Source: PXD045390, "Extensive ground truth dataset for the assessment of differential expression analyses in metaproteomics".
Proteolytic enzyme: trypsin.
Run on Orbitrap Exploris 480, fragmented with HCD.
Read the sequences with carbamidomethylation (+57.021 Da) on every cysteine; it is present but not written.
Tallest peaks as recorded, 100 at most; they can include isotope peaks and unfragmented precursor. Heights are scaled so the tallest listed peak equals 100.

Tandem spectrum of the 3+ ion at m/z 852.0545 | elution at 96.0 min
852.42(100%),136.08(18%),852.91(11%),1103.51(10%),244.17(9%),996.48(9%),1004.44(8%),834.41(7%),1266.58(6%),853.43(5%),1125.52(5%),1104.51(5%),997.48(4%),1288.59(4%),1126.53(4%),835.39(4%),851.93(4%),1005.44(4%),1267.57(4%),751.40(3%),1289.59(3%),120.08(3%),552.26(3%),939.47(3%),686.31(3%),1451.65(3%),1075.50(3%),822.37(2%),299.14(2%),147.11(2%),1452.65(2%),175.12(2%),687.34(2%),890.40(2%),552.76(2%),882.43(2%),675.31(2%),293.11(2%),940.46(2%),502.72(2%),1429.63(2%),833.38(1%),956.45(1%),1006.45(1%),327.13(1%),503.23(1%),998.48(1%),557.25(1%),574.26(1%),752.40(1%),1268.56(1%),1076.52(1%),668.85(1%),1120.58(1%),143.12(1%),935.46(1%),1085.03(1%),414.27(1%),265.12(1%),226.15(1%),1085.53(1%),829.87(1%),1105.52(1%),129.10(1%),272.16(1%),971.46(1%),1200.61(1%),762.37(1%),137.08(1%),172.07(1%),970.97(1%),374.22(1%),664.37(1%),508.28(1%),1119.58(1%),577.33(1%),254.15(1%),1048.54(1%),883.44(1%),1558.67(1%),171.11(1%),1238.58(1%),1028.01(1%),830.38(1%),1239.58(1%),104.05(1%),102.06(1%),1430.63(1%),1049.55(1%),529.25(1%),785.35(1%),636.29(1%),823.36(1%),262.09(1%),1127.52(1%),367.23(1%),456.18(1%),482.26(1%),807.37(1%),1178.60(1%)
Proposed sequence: RVGEDEFGNVYYEGGMSSYGLPK
ID confidence: almost certain
Close rivals: n/a
Mods: none
Chemical formula: C113H164N28O38S
Bonds covered: 16 of 22
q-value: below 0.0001
Order not shown by the fragments: R1-E6, G20-L21
Peak annotations:
mz,ion
102.06,E immonium
104.05,M immonium
120.08,b2-NH3^2
129.10,y1-H2O
136.08,Y immonium
137.08,Y immonium+i
143.12,internal-GL-CO
147.11,y1
171.11,internal-GL
172.07,internal-GN
226.15,y2-H2O
244.17,y2
265.12,internal-YE-CO
293.11,internal-YE
299.14,internal-YY-CO
327.13,internal-YY
414.27,y4
456.18,internal-YYE
502.72,b9^2
503.23,b9^2+i
552.26,b10^2
552.76,b10^2+i
577.33,y5
636.29,y12-NH3^2
664.37,y6
686.31,b6
751.40,y7
752.40,y7+i
833.38,b7
882.43,y8
883.44,y8+i
890.40,b8
939.47,y9
996.48,y10
997.48,y10+i
998.48,y10+2i
1004.44,b9
1005.44,b9+i
1103.51,b10
1104.51,b10+i
1105.52,b10+2i
1125.52,y11
1126.53,y11+i
1238.58,a11
1239.58,a11+i
1266.58,b11
1288.59,y12
1289.59,y12+i
1429.63,b12
1430.63,b12+i
1451.65,y13
1452.65,y13+i
1558.67,b13